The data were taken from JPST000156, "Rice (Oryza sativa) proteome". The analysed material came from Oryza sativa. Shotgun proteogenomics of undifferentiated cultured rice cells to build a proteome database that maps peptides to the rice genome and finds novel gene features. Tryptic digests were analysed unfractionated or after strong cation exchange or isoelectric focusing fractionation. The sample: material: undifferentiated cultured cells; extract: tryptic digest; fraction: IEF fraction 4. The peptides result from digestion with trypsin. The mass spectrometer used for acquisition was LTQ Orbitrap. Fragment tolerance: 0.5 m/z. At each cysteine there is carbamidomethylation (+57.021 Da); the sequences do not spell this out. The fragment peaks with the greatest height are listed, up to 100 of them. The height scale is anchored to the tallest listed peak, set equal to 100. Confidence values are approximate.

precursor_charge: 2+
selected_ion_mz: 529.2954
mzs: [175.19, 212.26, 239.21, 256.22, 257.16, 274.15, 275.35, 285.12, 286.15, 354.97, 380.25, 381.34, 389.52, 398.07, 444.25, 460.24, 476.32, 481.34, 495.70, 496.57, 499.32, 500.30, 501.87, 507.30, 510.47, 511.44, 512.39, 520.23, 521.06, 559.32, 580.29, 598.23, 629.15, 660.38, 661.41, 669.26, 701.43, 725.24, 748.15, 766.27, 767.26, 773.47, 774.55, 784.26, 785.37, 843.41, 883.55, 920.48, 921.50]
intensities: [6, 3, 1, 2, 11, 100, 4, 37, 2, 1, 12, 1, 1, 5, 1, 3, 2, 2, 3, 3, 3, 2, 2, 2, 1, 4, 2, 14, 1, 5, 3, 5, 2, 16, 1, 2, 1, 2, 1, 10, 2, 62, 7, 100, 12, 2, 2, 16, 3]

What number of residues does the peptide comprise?
Peptide length = 9 residues.

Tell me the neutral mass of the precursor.
The calculation (m/z − 1.00728) × 2 returns 1056.576 Da.

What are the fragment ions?
274.15 (y2), 784.26 (b7), 773.47 (y7), 285.12 (b2), 660.38 (y6), 920.48 (y8), 520.23 (parent-H2O++), 380.25 (b3-H2O), 785.37 (b7 isotope), 257.16 (a2 or y2-NH3), 766.27 (b7-H2O), 774.55 (y7 isotope), 175.19 (y1), 598.23 (b5), 398.07 (b3), 559.32 (y5), 580.29 (b5-H2O), 921.50 (y8 isotope), 499.32 (b4), 460.24 (y4), 481.34 (b4-H2O), 883.55 (b8), 669.26 (b6), 767.26 (b7-H2O isotope), 661.41 (y6 isotope), 381.34 (b3-H2O isotope)

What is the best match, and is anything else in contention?
HFLTVADVR
Chance of being right: 0.99

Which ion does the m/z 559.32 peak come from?
m/z 559.32 corresponds to y5, i.e. the last 5 residues (VADVR), charge 1+.

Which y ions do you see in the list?
y1, y2, y4, y5, y6, y7 and y8.

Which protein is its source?
Os02g0557700 protein (Os02g0557700, Q0E0D3), residues 72 to 80.

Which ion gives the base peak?
The annotation at m/z 274.15 is y2, which stands for the last 2 residues (VR), charge 1+.